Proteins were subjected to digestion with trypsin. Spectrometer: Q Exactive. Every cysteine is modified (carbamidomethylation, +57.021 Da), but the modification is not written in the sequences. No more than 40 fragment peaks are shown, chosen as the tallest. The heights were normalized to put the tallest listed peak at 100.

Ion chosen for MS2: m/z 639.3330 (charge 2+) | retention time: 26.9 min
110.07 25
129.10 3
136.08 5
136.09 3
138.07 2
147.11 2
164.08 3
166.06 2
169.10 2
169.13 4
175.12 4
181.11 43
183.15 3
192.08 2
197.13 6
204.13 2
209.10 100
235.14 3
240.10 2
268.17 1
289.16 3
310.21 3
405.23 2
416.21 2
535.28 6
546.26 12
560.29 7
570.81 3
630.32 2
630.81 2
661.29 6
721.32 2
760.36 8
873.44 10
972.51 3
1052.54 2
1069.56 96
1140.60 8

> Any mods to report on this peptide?
No, none to report.

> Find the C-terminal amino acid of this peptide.
Residue: arginine (R).

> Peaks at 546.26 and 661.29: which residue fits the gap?
Between the peaks lies a gap of 115.03, matching aspartate (D), for which the residue mass is 115.03.

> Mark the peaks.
{"175.12": "y1+ +R", "289.16": "y3+ +GG", "546.26": "y5+ +QE", "661.29": "y6+ +D", "760.36": "y7+ +V", "873.44": "y8+ +L", "972.51": "y9+ +V", "1069.56": "y10+ +P", "535.28": "y10++", "1140.60": "y11+ +A", "570.81": "y11++", "209.10": "b2+ +HA", "405.23": "b4+ +PV", "1052.54": "y10-NH3+", "181.11": "a2+", "630.81": "precursor-NH3++", "169.10": "int(AP)", "169.13": "int(PV-CO)", "197.13": "int(PV)", "268.17": "int(APV)", "310.21": "int(PVL)", "110.07": "immonium H"}

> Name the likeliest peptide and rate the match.
HAPVLVDQEGGR 0.99

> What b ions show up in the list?
b2 and b4.

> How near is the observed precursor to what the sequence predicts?
Using the theoretical m/z of 639.3335, one obtains an error of -0.7 ppm.

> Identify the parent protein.
beta-N-acetylhexosaminidase (nagZ, A0ABX6EFN6, Methylocystis rosea), residues 56 to 67 (shared; other genes: 1).